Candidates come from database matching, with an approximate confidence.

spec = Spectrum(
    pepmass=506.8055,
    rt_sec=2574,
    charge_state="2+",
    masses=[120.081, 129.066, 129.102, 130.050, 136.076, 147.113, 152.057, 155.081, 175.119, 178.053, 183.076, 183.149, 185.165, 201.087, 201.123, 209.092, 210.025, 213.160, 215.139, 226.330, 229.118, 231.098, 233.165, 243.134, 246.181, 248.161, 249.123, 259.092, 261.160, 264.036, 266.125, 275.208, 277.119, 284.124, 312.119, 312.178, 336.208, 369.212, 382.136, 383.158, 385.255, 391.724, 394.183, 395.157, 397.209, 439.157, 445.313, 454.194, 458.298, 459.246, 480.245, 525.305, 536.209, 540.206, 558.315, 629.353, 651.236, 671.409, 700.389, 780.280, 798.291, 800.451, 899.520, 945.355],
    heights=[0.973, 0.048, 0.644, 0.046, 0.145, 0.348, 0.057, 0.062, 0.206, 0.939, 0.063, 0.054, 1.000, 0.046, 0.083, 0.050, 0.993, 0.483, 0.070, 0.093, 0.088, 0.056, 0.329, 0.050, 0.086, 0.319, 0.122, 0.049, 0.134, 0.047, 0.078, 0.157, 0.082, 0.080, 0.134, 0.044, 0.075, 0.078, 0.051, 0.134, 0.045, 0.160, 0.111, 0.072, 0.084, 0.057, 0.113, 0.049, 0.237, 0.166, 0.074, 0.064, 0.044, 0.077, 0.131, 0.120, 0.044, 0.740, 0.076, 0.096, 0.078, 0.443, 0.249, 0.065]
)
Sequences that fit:
1) IVEPEGIKK - confident, 99%
Mods: none; Chemical formula: C46H81N11O14; Monoisotopic mass: 1011.5964 Da; Matched intensity: 39%; Neutral mass: 1011.596 Da; Termini: one end was not made by the enzyme; Residues the ladder does not order: P4-E5, G6-I7
Fragment assignments: y1-H2O 129.102, y1 147.113, a2 185.165, b2 213.160, y2 275.208, internal-PEG 284.124, y6²⁺ 336.208, y7-H2O²⁺ 391.724, internal-PEGI 397.209, y4 445.313, internal-PEGIK 525.305, y6 671.409, y7 800.451, y8 899.520

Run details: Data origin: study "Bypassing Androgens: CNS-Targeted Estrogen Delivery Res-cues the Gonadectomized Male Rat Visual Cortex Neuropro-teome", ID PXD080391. Sample species: Rattus norvegicus. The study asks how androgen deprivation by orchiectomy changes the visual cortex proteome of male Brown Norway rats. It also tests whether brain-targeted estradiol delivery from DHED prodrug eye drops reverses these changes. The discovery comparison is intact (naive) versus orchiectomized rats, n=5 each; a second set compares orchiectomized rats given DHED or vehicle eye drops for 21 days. The sample: strain: Brown Norway; material: visual cortex. Digestion: trypsin. Spectra from Orbitrap Exploris 480.